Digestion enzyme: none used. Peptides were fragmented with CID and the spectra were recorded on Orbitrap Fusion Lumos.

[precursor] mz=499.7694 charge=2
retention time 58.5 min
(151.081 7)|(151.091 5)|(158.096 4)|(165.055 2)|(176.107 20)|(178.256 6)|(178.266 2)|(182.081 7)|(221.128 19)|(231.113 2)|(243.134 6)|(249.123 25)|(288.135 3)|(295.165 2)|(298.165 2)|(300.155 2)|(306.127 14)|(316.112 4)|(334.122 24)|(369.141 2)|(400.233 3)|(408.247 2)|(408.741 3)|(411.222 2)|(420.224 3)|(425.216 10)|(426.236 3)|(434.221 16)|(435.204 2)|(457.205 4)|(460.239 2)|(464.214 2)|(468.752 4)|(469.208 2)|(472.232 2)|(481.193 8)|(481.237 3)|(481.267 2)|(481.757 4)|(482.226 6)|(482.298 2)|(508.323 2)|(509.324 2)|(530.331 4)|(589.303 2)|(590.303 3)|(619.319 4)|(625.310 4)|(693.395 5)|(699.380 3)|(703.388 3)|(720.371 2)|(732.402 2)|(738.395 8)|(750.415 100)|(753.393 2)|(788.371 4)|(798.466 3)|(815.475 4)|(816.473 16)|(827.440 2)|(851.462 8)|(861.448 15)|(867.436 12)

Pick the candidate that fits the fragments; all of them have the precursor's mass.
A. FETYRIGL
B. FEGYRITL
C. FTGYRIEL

C

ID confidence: 0.99
Identified fragments:
y4	530.331
y5	693.395
y6	750.415
y7	851.462
y7++	426.236
b2	249.123
b4	469.208
b5	625.310
b6	738.395
b7	867.436
b7++	434.221
y2-H2O	243.134
y6-H2O	732.402
b2-H2O	231.113
b3-H2O	288.135
b7-H2O++	425.216
a2	221.128